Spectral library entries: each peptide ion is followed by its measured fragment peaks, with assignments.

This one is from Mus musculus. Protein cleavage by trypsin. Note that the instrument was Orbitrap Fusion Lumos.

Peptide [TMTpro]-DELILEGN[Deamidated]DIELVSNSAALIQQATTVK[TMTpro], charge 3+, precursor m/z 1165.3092
110.071; 9%
120.080; 10%
136.075; 7%
138.054; 8%
159.091; 10%
175.118; 16%
185.091; 8%
197.128; 5%
201.123; 5% TV internal
202.082; 6% SN internal
212.102; 6%
215.138; 6% EL-CO internal
230.169; 20%
239.078; 7%
240.097; 9%
242.149; 5% IQ internal
243.133; 16% EL internal
262.150; 17%
271.103; 9% SNS-H2O internal
288.082; 12% GN[Deamidated]D internal
289.113; 5% SNS internal
305.214; 24% intact tag
323.224; 8%
388.287; 8%
390.303; 5%
399.113; 9%
417.124; 7% EGN[Deamidated]D internal
418.298; 11%
420.240; 18% b1
444.771; 6%
451.319; 100% y1
484.203; 6%
509.292; 5%
512.197; 5%
530.208; 21%
549.284; 28% b2
550.387; 36% y2
633.265; 8%
634.372; 5% a3
643.290; 7%
651.434; 19% y3
652.830; 5%
662.366; 66% b3
708.457; 5%
747.456; 10% a4
752.374; 25%
752.482; 24% y4
753.429; 6%
772.334; 7%
775.450; 100% b4
823.518; 16% y5
883.411; 34%
888.533; 71% b5
951.576; 5% y6
1017.575; 61% b6
1062.609; 5% y7-NH3
1074.597; 16% b7
1079.631; 11% y7
1189.625; 10% b8
1286.636; 8% b9-H2O
1304.649; 48% b9
1546.771; 27% b11
1659.860; 10% b12
1758.924; 7% b13
Match confidence: confident, 99%

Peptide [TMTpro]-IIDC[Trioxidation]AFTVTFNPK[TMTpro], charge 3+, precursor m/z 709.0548
110.071; 6%
120.080; 42% imm. F
136.075; 9%
159.091; 3%
173.128; 7% TV-CO internal
175.118; 3%
183.112; 3% TV-H2O internal
183.149; 3%
201.123; 8% TV internal
221.128; 11% FT-CO internal
230.170; 15%
231.112; 5% FT-H2O internal
232.176; 2%
249.123; 6% FT internal
262.118; 3% FN internal
284.160; 7%
286.139; 3%
294.180; 2%
305.214; 20% intact tag
323.224; 7%
376.251; 3%
388.287; 10%
390.303; 12% a1
404.282; 3%
418.298; 61% b1
434.256; 4%
451.319; 51% y1
458.792; 3%
461.303; 3%
489.334; 4%
517.366; 3%
522.356; 3%
531.381; 27% b2
536.335; 4%
546.360; 5%
548.372; 100% y2
580.361; 6%
581.324; 3%
582.359; 18%
596.335; 4%
628.361; 10%
646.408; 30% b3
659.440; 9%
662.414; 13% y3
673.382; 5%
681.383; 3%
689.450; 30%
695.443; 6%
715.429; 20%
728.461; 16%
746.472; 11%
758.472; 3%
782.473; 4%
786.466; 74%
797.401; 14% b4
809.482; 7% y4
827.530; 11%
868.438; 18% b5
910.528; 3% y5
911.525; 3% y5 isotope
1031.603; 18%
1098.543; 10% b7-H2O
1116.554; 5% b7
1488.861; 2%
Match confidence: fairly confident, 90%